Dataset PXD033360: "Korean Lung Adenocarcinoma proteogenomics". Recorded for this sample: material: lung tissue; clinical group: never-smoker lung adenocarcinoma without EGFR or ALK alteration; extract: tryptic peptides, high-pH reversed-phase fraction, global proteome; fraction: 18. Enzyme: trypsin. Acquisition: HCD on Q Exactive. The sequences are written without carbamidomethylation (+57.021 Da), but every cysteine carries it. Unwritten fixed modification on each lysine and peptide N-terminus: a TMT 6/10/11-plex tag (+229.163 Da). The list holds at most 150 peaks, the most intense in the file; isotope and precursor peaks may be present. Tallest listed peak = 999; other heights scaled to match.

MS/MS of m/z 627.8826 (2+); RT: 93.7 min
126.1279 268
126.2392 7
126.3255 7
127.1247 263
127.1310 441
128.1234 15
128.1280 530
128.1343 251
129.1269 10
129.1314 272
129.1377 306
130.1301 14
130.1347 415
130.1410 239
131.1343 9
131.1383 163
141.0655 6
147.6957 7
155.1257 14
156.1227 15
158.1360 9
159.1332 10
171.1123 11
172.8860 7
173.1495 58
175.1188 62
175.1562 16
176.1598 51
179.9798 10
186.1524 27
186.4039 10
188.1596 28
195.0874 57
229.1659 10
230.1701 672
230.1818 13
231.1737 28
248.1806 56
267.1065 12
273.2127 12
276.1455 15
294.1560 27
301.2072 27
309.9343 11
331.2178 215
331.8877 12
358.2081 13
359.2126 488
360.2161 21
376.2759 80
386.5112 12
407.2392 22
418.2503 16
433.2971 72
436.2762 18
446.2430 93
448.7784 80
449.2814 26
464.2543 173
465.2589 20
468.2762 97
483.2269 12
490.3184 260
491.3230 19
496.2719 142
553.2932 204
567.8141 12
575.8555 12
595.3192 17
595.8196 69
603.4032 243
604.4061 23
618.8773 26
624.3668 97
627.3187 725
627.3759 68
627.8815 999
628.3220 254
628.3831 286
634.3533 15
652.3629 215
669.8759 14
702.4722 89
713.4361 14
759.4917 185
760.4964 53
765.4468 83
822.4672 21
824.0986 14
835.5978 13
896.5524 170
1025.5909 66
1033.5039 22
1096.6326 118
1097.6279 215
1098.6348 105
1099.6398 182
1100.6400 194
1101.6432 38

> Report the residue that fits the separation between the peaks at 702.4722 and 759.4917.
The gap is 57.0195, which matches glycine (G), residue mass 57.0215.

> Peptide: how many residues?
8 residues.

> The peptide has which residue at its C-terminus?
It is lysine (K).

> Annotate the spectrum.
reporter at 126.13; reporter at 127.12; reporter at 127.13; reporter at 128.12; reporter at 128.13; reporter at 128.13; reporter at 129.13; reporter at 129.13; reporter at 129.14; reporter at 130.13; reporter at 130.13; reporter at 130.14; reporter at 131.13; reporter at 131.14; internal LG at 171.11; internal HG at 195.09; whole tag at 230.17; whole tag iso1 at 231.17; internal HGV at 294.16; a1+ at 331.22; b1+ at 359.21; b1+ iso1 at 360.22; y1+ at 376.28; internal HGVL at 407.24; y2+ at 433.30; y7++ at 448.78; y7++ iso1 at 449.28; a2+ at 468.28; y3+ at 490.32; y3+ iso1 at 491.32; b2+ at 496.27; b3+ at 553.29; y4+ at 603.40; y4+ iso1 at 604.41; precursor-H2O++ at 618.88; a4+ at 624.37; precursor++ at 627.88; precursor++ iso1 at 628.38; b4-H2O+ at 634.35; b4+ at 652.36; y5+ at 702.47; y6+ at 759.49; y6+ iso1 at 760.50; b5+ at 765.45; b6+ at 822.47; y7+ at 896.55

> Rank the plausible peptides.
EHGVLGGK (0.99)

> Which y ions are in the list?
y1, y2, y3, y4, y5, y6 and y7.

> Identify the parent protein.
Putative hydrolase DDAH2 (DDAH2, O95865), residues 44 to 51.

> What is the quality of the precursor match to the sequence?
A theoretical m/z of 627.8822 puts the error at +0.7 ppm.

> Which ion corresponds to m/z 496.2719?
The signal at m/z 496.2719 is annotated b2+: the first 2 residues (EH), charge 1+.